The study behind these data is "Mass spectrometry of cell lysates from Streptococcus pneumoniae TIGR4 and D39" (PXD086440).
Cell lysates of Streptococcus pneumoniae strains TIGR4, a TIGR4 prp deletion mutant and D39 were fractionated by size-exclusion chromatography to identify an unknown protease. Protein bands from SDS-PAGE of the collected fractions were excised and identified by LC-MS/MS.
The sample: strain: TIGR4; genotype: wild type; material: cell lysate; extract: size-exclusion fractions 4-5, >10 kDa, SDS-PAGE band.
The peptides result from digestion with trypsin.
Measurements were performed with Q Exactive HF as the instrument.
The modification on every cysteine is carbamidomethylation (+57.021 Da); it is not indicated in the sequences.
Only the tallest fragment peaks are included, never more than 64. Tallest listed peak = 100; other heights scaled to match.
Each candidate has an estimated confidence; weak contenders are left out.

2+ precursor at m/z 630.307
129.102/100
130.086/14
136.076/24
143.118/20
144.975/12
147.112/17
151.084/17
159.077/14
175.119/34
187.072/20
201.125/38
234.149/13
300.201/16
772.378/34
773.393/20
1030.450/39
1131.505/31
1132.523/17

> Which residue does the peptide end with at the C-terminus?
Arginine (R).

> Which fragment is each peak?
y1 (175.119) | y5 (772.378) | y7 (1030.450) | y8 (1131.505) | imm Y (136.076)

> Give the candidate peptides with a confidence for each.
KTEETWFYR
Probability correct: 99%

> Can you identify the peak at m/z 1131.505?
m/z 1131.505 represents y8, namely the last 8 residues (TEETWFYR), charge 1+.

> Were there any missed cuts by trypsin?
1 found, after K1.